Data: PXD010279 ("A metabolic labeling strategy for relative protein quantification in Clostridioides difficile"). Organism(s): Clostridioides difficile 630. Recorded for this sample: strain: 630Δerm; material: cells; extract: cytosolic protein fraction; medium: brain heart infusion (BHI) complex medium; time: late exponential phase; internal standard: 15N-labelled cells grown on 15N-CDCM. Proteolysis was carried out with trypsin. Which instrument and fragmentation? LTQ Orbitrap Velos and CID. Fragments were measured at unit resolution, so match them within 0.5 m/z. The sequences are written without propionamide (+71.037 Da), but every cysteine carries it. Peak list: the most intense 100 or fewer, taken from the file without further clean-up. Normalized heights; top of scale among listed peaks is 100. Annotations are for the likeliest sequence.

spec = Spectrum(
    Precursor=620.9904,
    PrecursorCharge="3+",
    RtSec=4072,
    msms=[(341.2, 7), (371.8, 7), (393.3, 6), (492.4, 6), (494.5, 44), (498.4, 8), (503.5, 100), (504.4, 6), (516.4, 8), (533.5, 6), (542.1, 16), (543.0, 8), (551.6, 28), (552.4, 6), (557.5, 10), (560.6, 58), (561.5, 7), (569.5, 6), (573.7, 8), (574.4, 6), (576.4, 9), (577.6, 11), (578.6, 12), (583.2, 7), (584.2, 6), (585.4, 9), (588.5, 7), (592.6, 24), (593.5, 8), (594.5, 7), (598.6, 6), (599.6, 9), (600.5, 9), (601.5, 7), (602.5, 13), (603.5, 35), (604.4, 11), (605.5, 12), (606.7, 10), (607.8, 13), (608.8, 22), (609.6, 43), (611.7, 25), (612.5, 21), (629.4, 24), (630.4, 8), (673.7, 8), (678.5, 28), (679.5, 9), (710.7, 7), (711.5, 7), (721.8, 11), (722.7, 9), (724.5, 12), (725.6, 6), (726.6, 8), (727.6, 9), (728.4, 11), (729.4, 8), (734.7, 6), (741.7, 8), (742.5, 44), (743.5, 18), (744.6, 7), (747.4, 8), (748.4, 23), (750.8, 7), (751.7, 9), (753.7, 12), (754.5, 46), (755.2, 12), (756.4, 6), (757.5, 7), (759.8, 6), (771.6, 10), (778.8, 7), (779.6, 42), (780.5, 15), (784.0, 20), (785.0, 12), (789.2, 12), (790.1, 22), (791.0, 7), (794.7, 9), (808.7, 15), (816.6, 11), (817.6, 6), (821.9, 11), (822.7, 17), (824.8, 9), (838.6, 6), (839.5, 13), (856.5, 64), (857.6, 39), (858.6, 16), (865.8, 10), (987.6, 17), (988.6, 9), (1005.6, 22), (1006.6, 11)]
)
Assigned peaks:
ion	m/z
y3+ +FVK	393.3
y4+ +V	492.4
y6+ +GE	678.5
y7+ +T	779.6
y9+ +PE	1005.6
y9++	503.5
y10++ +N	560.6
y12++ +II	673.7
b5+	516.4
b6+ +I	629.4
b7+ +I	742.5
b8+ +N	856.5
b10++ +PE	542.1
b11++ +T	592.6
b15++	808.7
y5-H2O+	603.5
b5-H2O+	498.4
b7-H2O+	724.5
b6+ M+1	630.4
y6+ M+1	679.5
b7-H2O+ M+1	725.6
b7+ M+1	743.5
y7+ M+1	780.5
b8+ M+1	857.6
y9+ M+1	1006.6
Hits:
1. ISAEDIINPETGEVFVK	firm
Modifications: none
Formula: C83H133N19O29
Calculated mass: 1859.9517 Da
Precursor error: -1.2 ppm
Bond coverage: 9 of 16
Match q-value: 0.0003
Species: Clostridioides difficile